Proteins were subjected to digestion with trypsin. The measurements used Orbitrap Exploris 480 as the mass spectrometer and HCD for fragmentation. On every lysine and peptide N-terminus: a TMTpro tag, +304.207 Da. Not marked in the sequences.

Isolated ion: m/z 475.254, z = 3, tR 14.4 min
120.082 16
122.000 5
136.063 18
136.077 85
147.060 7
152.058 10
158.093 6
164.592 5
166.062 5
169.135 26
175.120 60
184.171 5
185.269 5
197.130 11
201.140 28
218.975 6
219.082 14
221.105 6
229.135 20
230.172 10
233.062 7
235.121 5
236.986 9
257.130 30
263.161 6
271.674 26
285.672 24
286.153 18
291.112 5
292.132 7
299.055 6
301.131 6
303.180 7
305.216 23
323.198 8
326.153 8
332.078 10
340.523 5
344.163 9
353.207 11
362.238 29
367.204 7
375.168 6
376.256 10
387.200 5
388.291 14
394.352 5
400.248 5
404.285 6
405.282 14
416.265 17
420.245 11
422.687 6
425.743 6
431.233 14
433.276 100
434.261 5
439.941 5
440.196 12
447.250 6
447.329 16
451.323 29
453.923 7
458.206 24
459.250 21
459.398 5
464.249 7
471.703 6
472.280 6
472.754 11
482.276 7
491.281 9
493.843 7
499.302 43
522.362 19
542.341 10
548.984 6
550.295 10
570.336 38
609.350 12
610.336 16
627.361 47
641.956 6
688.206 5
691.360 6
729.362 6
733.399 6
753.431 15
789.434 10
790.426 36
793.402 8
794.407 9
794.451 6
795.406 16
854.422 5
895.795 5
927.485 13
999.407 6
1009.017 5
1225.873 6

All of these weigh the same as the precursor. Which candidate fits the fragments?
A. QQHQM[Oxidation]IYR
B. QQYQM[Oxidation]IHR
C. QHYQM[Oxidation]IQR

C, that is, QHYQM[Oxidation]IQR. The b and y ion matches total 2 for A, 2 for B and 11 for C.

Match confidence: 0.90
Explained peaks: Y immonium (136.077), y1-NH3+ (158.093), y1+ (175.120), b2++ (285.672), y2-NH3+ (286.153), y2+ (303.180), cleaved tag (305.216), b3++ (367.204), a1+ (405.282), y3+ (416.265), b4++ (431.233), b1+ (433.276), p-CH4SO+++ (453.923), y4-CH4SO+ (499.302), a2+ (542.341), b2+ (570.336), y5-CH4SO+ (627.361), y5+ (691.360), b3+ (733.399), y6-CH4SO+ (790.426), y6+ (854.422), y7-CH4SO+ (927.485)